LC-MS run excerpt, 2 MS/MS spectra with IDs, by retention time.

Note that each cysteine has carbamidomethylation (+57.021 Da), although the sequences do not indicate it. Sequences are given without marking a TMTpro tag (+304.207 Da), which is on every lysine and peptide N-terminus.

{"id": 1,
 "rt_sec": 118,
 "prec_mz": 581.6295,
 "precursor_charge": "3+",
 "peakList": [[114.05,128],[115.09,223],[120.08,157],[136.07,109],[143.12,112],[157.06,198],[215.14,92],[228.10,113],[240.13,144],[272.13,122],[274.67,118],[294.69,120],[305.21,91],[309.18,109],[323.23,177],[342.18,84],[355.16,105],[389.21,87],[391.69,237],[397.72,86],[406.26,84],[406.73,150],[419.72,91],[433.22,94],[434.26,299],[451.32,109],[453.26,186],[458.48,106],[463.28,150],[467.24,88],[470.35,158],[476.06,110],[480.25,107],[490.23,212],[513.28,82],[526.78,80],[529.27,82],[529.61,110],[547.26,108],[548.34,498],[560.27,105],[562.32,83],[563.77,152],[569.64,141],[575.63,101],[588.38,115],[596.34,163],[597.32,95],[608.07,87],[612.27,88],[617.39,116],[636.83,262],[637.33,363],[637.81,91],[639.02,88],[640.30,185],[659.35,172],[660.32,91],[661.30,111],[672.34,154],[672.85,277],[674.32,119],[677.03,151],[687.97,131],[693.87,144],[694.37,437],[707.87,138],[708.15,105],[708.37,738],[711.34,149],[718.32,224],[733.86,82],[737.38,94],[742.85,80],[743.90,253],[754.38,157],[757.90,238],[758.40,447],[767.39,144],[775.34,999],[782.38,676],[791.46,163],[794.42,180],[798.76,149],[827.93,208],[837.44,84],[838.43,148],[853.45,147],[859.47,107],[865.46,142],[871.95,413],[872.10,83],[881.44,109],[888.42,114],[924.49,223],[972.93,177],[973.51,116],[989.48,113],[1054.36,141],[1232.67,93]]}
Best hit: EYRTLGGGGGGGSGGR as its M+1 isotope
Est. probability: 0.90
From protein: SRC kinase signaling inhibitor 1 (SRCIN1, Q9C0H9)
Order taken from the database: G12-R16
Matched peaks:
m/z 136.07: Imm-Y
m/z 272.13: y3-NH3+
m/z 305.21: intact tag
m/z 406.26: a1+
m/z 433.22: y5+
m/z 434.26: b1+
m/z 490.23: y6+
m/z 547.26: y7+
m/z 575.63: prec-NH3+++
m/z 597.32: b2+
m/z 661.30: y9+
m/z 718.32: y10+
m/z 775.34: y11+
m/z 837.44: b4-NH3+
m/z 888.42: y12+
m/z 989.48: y13+

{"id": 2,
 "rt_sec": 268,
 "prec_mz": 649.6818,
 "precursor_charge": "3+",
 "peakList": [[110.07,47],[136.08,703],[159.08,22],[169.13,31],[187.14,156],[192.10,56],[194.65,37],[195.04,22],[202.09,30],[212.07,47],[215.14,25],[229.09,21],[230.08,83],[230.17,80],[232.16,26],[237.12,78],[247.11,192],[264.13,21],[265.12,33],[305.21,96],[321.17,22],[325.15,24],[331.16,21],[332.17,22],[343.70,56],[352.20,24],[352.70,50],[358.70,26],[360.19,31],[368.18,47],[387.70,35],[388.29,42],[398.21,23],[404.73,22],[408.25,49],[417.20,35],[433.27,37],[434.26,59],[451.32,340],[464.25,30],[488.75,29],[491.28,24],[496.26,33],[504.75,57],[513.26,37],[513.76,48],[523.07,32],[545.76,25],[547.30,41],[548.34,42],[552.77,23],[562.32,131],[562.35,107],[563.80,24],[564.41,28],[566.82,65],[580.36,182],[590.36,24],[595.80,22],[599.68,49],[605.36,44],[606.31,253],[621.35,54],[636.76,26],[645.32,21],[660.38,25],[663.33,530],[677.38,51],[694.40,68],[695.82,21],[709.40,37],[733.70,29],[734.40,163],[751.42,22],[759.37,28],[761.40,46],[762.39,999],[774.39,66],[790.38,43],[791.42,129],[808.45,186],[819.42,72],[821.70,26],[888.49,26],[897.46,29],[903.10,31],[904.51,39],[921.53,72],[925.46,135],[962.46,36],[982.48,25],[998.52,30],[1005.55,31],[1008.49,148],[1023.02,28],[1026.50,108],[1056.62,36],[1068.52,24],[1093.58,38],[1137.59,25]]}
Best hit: EGDGVYTLNNEK
Est. probability: 0.99
From protein: Haptoglobin (HP, P00738)
Order taken from the database: none
Matched peaks:
m/z 136.08: Imm-Y
m/z 187.14: int. TL-CO
m/z 215.14: int. TL
m/z 229.09: int. NN
m/z 237.12: int. YT-CO
m/z 247.11: int. YT-H2O
m/z 265.12: int. YT
m/z 305.21: intact tag
m/z 404.73: y4++
m/z 434.26: b1+
m/z 451.32: y1+
m/z 491.28: b2+
m/z 562.35: y2-H2O+
m/z 580.36: y2+
m/z 606.31: b3+
m/z 645.32: b4-H2O+
m/z 663.33: b4+
m/z 677.38: y3-NH3+
m/z 694.40: y3+
m/z 734.40: a5+
m/z 762.39: b5+
m/z 791.42: y4-NH3+
m/z 808.45: y4+
m/z 897.46: a6+
m/z 904.51: y5-NH3+
m/z 921.53: y5+
m/z 925.46: b6+
m/z 1005.55: y6-NH3+
m/z 1008.49: b7-H2O+
m/z 1026.50: b7+

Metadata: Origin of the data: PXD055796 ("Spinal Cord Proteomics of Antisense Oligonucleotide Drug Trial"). Taxon: Homo sapiens. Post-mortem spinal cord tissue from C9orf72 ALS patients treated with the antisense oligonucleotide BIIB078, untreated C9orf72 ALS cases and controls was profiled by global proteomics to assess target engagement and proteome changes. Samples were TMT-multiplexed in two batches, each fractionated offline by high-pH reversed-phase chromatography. Conditions of this sample: run type: fraction series; material: spinal cord tissue; extract: high-pH reversed-phase peptide fraction; fraction: 56. Proteins were cut into peptides with trypsin. MS2 spectra: HCD, acquired on Orbitrap Astral.